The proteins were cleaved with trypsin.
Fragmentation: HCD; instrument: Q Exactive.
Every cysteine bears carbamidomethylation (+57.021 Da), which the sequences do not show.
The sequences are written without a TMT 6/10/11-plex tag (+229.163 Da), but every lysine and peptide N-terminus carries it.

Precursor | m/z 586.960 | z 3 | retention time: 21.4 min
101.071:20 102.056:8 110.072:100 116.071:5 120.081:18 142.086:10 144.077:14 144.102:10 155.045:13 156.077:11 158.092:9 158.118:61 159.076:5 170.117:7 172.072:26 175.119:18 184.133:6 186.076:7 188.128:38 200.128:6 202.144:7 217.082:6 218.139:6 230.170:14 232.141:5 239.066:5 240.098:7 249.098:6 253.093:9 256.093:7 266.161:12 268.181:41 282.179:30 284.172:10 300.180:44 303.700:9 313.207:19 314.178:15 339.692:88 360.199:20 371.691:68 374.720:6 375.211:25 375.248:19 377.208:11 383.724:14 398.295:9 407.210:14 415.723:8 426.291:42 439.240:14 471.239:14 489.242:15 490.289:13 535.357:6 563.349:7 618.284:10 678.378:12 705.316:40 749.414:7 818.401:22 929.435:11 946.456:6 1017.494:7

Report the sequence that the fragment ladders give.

Taking the precursor at m/z 586.960 with its charge of 3+, we get a neutral mass of 1757.858 Da.

y ladder (C-terminus first), start = water + proton (19.018):
y1 175.119: +156.101 = R
y2 232.141: +57.022 = G
y3 360.199: +128.058 = Q
y4 489.242: +129.043 = E
y5 618.284: +129.042 = E
y6 705.316: +87.032 = S
y7 818.401: +113.085 = L/I
y8 946.456: +128.055 = Q
y9 1017.494: +71.038 = A
Last y ion to whole peptide (MH+): 741.37 = an unassigned stretch

b fragments, read from the N-terminus, starting with one proton (1.007):
b1 377.208: +376.201 = M(+15.99) with the terminal +229.16
b2 490.289: +113.081 = L/I

The complement of y 1017.494 lies 252.09 from b 490.289: possibly D + H (order not shown)

From these steps alone: M(ox)L[252.09]AQLSEEQGR. Leu and Ile weigh the same, so both are written L.

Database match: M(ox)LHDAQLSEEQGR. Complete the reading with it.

Gap 252.09 -> HD (252.086)
Calculated mass 1757.857 Da; observed 1757.858 Da.

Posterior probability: 99%
Matched peaks: 175.12: y1; 232.14: y2; 360.20: y3; 489.24: y4; 618.28: y5; 705.32: y6; 818.40: y7; 946.46: y8; 1017.49: y9; 377.21: b1; 490.29: b2; 314.18: b3++; 371.69: b4++; 407.21: b5++; 471.24: b6++; 158.09: y1-NH3; 929.44: y8-NH3; 426.29: b2-CH4SO; 563.35: b3-CH4SO; 678.38: b4-CH4SO; 749.41: b5-CH4SO; 101.07: imm(Q); 102.06: imm(E); 110.07: imm(H); 230.17: cleaved tag